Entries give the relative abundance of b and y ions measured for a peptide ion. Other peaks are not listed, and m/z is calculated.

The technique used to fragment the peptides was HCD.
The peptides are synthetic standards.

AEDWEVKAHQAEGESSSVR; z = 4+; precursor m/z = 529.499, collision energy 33
175.119 29 y1
181.113 1 y3²⁺
201.087 49 b2
224.629 2 y4²⁺
268.145 3 y5²⁺
274.187 24 y2
316.114 21 b3
361.219 75 y3
448.251 82 y4
502.193 5 b4
525.247 2 y10²⁺
533.751 6 b9²⁺
535.283 100 y5
593.776 11 y11²⁺
597.781 17 b10²⁺
600.627 8 y16³⁺
629.295 8 y12²⁺
633.299 22 b11²⁺
638.970 14 y17³⁺
664.326 12 y6
681.984 2 y18³⁺
693.342 24 y13²⁺
697.820 6 b12²⁺
721.348 49 y7
726.331 15 b13²⁺
730.304 6 b6
742.876 19 y14²⁺
790.852 7 b14²⁺
807.398 18 y15²⁺
834.368 3 b15²⁺
850.390 26 y8
900.437 5 y16²⁺
921.427 28 y9
929.436 7 b8
1049.486 9 y10
1066.495 6 b9
1186.545 3 y11
1257.582 2 y12

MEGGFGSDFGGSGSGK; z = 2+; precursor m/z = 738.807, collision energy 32
147.113 11 y1
204.134 12 y2
261.090 47 b2
291.166 12 y3
318.112 15 b3
348.188 17 y4
375.133 11 b4
435.220 19 y5
492.241 22 y6
549.263 55 y7
551.744 4 y12²⁺
580.254 2 y13²⁺
673.286 4 y15²⁺
696.331 54 y8
811.358 28 y9
898.390 34 y10
955.412 100 y11
1102.480 23 y12
1159.501 17 y13
1216.523 66 y14
1345.566 5 y15

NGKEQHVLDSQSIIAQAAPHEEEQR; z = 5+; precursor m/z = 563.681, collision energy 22
303.178 5 y2
422.534 4 y11³⁺
441.881 10 b12³⁺
460.229 17 y12³⁺
462.712 9 y7²⁺
498.231 10 y8²⁺
511.257 4 b9²⁺
533.749 25 y9²⁺
597.779 31 y10²⁺
618.802 14 b11²⁺
633.297 100 y11²⁺
662.318 68 b12²⁺
689.839 98 y12²⁺
718.860 39 b13²⁺
746.381 6 y13²⁺
775.402 11 b14²⁺
789.897 7 y14²⁺
924.417 10 y7

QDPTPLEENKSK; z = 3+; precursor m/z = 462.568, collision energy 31
147.113 4 y1
234.145 8 y2
238.645 3 y4²⁺
244.093 14 b2
303.166 2 y5²⁺
341.146 3 b3
362.240 5 y3
367.688 3 y6²⁺
442.193 8 b4
472.756 100 y8²⁺
476.283 11 y4
523.280 20 y9²⁺
539.246 4 b5
571.806 16 y10²⁺
605.325 21 y5
620.296 2 b11²⁺
629.320 1 y11²⁺
652.330 1 b6
734.368 46 y6
781.373 1 b7
847.452 17 y7
944.505 36 y8
1045.552 3 y9

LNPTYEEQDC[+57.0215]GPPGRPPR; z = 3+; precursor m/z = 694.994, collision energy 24
175.119 2 y1
228.134 25 b2
388.730 2 y7²⁺
417.241 2 y8²⁺
497.256 7 y9²⁺
554.769 3 y10²⁺
618.799 3 y11²⁺
683.320 7 y12²⁺
747.841 19 y13²⁺
829.373 23 y14²⁺
879.897 13 y15²⁺
928.423 100 y16²⁺
985.445 3 y17²⁺

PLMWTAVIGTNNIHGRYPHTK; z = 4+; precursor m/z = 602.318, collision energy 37
147.113 33 y1
211.144 53 b2
248.160 14 y2
342.185 31 b3
482.272 21 y4
498.262 18 y8²⁺
528.264 13 b4
611.826 8 y10²⁺
629.312 21 b5
645.336 11 y5
668.847 12 y11²⁺
700.349 44 b6
719.371 23 y12²⁺
720.370 11 b19³⁺
747.882 100 y13²⁺
799.417 19 b7
804.424 47 y14²⁺
853.958 11 y15²⁺
858.458 28 y7
995.517 40 y8

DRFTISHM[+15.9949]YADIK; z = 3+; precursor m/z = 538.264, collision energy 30
147.113 46 y1
260.197 100 y2
429.217 30 b7²⁺
446.261 3 y4
447.213 3 y7²⁺
502.735 28 b8²⁺
520.251 8 b4
584.266 10 b9²⁺
609.324 11 y5
619.785 19 b10²⁺
633.336 12 b5
677.298 93 b11²⁺
720.367 32 b6
733.840 2 b12²⁺
756.360 11 y6
857.426 13 b7

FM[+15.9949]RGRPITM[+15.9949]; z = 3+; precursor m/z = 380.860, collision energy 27
166.053 71 y1
267.101 15 y2
332.671 13 b5²⁺
381.197 10 b6²⁺
423.734 69 y7²⁺
437.739 79 b7²⁺
488.263 100 b8²⁺
497.252 10 y8²⁺

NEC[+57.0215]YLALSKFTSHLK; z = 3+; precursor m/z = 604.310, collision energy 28
147.113 6 y1
244.093 21 b2
260.197 7 y2
404.123 7 b3
430.753 2 y7²⁺
474.269 6 y8²⁺
484.288 4 y4
530.811 7 y9²⁺
566.330 23 y10²⁺
585.336 7 y5
622.872 25 y11²⁺
704.403 48 y12²⁺
732.404 15 y6
784.419 100 y13²⁺
848.940 11 y14²⁺
860.499 2 y7
947.531 10 y8
1060.615 5 y9
1131.652 4 y10
1244.736 2 y11

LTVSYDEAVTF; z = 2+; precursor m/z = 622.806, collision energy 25
166.086 17 y1
215.139 100 b2
267.134 41 y2
314.207 11 b3
401.239 11 b4
879.409 19 b8
931.404 18 y8
978.478 17 b9
1030.473 12 y9

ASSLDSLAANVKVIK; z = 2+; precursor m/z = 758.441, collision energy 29
147.113 23 y1
159.076 8 b2
246.108 12 b3
260.197 22 y2
359.193 6 b4
359.265 13 y3
474.219 17 b5
478.319 2 y9²⁺
487.360 18 y4
521.835 7 y10²⁺
561.251 8 b6
579.348 12 y11²⁺
586.429 8 y5
635.890 16 y12²⁺
674.336 8 b7
679.406 28 y13²⁺
700.472 19 y6
722.922 12 y14²⁺
745.373 6 b8
771.509 52 y7
816.410 4 b9
842.546 100 y8
930.453 2 b10
955.630 33 y9
1029.521 7 b11
1042.662 46 y10
1157.689 63 y11
1256.684 16 b13
1270.773 7 y12
1357.805 4 y13
1369.769 10 b14

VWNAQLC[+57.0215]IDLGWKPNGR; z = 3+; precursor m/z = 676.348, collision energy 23
175.119 2 y1
286.155 31 b2
400.198 10 b3
443.236 4 y4
464.262 2 y8²⁺
471.235 6 b4
578.317 2 y10²⁺
599.294 4 b5
658.332 29 y11²⁺
712.378 2 b6
714.874 18 y12²⁺
778.904 24 y13²⁺
814.422 36 y14²⁺
814.432 36 y7
871.444 100 y15²⁺
927.516 4 y8
964.483 8 y16²⁺